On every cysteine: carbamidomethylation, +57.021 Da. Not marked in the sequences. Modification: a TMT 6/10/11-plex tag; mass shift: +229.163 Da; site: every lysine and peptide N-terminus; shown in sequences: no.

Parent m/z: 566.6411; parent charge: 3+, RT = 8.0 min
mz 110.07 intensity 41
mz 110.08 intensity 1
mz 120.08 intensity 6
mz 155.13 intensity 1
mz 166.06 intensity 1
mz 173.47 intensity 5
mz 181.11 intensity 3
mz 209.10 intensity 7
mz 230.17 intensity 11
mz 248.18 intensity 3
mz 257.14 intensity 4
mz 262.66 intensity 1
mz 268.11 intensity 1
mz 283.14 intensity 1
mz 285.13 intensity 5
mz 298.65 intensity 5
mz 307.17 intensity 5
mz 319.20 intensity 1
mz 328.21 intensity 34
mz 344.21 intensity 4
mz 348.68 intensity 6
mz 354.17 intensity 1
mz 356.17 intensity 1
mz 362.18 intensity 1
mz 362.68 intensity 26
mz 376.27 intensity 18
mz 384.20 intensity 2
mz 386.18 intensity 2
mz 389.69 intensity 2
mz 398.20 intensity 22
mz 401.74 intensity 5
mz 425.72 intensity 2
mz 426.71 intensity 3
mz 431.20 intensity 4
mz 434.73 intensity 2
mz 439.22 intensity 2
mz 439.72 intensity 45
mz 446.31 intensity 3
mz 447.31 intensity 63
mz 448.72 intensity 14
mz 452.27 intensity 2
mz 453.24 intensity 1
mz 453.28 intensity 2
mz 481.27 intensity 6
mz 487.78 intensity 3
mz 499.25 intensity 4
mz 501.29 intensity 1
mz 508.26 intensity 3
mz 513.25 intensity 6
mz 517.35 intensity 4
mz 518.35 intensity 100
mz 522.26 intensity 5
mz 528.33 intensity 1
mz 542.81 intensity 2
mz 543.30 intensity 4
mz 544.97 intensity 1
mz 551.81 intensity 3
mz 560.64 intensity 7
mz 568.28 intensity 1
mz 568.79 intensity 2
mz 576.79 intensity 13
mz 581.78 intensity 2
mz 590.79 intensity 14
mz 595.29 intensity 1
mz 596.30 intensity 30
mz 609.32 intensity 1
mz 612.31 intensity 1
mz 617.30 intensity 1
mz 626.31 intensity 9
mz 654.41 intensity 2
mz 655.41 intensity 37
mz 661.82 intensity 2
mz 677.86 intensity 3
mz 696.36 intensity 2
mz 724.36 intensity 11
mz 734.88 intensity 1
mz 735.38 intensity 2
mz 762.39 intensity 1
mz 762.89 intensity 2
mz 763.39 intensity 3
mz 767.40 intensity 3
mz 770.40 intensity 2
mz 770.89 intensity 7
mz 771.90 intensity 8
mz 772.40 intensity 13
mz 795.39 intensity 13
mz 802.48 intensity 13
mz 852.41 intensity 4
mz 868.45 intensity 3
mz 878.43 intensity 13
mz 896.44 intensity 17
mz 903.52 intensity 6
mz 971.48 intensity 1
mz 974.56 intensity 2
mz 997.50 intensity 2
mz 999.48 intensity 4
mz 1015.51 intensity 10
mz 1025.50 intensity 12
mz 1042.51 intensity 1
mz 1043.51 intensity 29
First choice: NHDQATFHAAK (prob. 99%)
PTMs: only the fixed ones | Chemical formula: C69[13C]8H118N20[15N]2O21 | Theoretical neutral mass: 1696.9051 Da | Precursor mass error: -2.1 ppm | Share of listed intensity explained: 84% | Bonds covered: 10 of 10 | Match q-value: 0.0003 | Protein: C2H2-type domain-containing protein (CTHT_0063690, G0SEG7) | Species: Chaetomium thermophilum | Residues the ladder does not order: none
Labelled peaks: y3 (518.35), y2 (447.31), b6-H2O++ (439.72), H immonium (110.07), y4 (655.41), y4++ (328.21), b3 (596.30), b7 (1043.51), b4++ (362.68), b5++ (398.20), y1 (376.27), b6 (896.44), b8++ (590.79), b6++ (448.72), b6-H2O (878.43), b5 (795.39), y5 (802.48), b7-H2O (1025.50), cleaved tag (230.17), b4 (724.36), a7 (1015.51), b9++ (626.31), HA internal (209.10), prec-H2O+++ (560.64), y6 (903.52), b7-H2O++ (513.25), b2 (481.27), F immonium (120.08), FH internal (285.13), y5++ (401.74), b3++ (298.65), b7++ (522.26), b1 (344.21), FH-CO internal (257.14), y8-NH3++ (543.30), y10++ (677.86), a5 (767.40), y8++ (551.81), HA-CO internal (181.11), y7++ (487.78), a6 (868.45), b10++ (661.82), y7 (974.56), a4 (696.36), b8-H2O++ (581.78), y8-H2O++ (542.81), a2 (453.28), b5-NH3++ (389.69), TFH internal (386.18), y6++ (452.27), b4-NH3++ (354.17), b9-H2O++ (617.30), FHA internal (356.17), y9++ (609.32)

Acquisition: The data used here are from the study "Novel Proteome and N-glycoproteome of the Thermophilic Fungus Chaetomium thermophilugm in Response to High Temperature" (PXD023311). The sample material stems from Thermochaetoides thermophila. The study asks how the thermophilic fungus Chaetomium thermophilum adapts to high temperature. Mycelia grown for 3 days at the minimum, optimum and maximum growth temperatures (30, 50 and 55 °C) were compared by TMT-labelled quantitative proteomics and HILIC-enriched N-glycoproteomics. Experimental condition: strain: CGMCC 3.17990; material: mycelium; medium: CCM medium; time: 3 days growth; temperature: 30, 50 and 55 °C mixed in one TMT set; fraction: 18. The peptides come from proteins digested with trypsin. The measurements used Q Exactive Plus as the mass spectrometer and HCD for fragmentation.